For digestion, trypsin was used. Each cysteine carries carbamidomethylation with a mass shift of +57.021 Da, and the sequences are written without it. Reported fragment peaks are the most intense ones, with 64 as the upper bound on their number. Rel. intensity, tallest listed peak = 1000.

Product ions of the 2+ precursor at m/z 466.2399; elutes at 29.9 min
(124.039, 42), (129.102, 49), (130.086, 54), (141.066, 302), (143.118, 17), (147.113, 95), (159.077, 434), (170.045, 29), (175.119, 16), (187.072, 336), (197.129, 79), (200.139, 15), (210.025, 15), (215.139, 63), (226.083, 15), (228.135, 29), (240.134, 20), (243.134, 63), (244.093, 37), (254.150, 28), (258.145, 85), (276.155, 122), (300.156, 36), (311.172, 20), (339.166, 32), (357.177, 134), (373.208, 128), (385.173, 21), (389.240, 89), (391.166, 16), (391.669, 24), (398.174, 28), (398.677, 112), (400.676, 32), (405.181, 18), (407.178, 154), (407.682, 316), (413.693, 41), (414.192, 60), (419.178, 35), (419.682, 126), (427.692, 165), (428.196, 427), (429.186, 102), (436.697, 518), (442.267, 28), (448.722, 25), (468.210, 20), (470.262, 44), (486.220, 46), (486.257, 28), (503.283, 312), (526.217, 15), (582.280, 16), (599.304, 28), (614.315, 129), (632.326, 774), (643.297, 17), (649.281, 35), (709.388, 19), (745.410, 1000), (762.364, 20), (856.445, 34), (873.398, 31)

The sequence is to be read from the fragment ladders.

The neutral mass calculated from the precursor m/z 466.2399 and charge 2+ is 930.465 Da.

The y series is read from the C-terminus and starts from water plus a proton (19.018):
y1 147.113: +128.095 = K
y2 276.155: +129.042 = E
y3 389.240: +113.085 = L/I
y4 503.283: +114.043 = N
y5 632.326: +129.043 = E
y6 745.410: +113.084 = L/I
Step from the last y ion to MH+: 186.06 = perhaps W, or A + D, or E + G (order unknown)

b series from the N-terminal end, starting value H+ (1.007):
b ion 187.072: +186.065 = perhaps W, or A + D, or E + G (order unknown)
b ion 300.156: +113.084 = L/I

Putting the steps together: <186.065>LENLEK. This is not a full sequence. Any L could be I.

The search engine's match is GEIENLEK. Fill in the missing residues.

Gap 186.065 -> GE (186.064)
Total: 930.466 Da calculated, 930.465 Da from the precursor.

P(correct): 99%
Fragment matches: y1-H2O = 129.10, y1-NH3 = 130.09, y1 = 147.11, a2 = 159.08, b2 = 187.07, int(NL-CO) = 200.14, int(EI-CO) = 215.14, int(EN-H2O) = 226.08, int(NL) = 228.14, int(EI) = 243.13, int(EN) = 244.09, y2-H2O = 258.15, y2 = 276.16, b3 = 300.16, int(IEN-H2O) = 339.17, int(IEN) = 357.18, y6++ = 373.21, y3 = 389.24, int(IENL) = 470.26, int(EIEN) = 486.22, y4-NH3 = 486.26, y4 = 503.28, b5-NH3 = 526.22, y5-H2O = 614.32, y5 = 632.33, y6 = 745.41, y7-H2O = 856.45